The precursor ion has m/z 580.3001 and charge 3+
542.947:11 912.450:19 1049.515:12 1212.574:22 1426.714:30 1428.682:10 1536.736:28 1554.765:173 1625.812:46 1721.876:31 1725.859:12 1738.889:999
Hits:
1. LAQK(hib)YHPDKNPEGR (confidence 40%)
Measured neutral mass: 1737.878 Da
Ions assigned: 912.450 is y8, 1049.515 is y9 +H, 1212.574 is y10 +Y, 1426.714 is y11 +K(hib), 1554.765 is y12 +Q, 1625.812 is y13 +A, 1536.736 is y12-H2O, 1738.889 is prec

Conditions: The biological material was derived from Mus musculus. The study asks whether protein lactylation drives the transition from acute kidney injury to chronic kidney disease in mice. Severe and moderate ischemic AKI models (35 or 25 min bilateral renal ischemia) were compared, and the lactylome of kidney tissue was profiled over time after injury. Digest: trypsin. These spectra were measured on timsTOF Pro. Charge deconvolution was applied to those fragments whose charge was readable.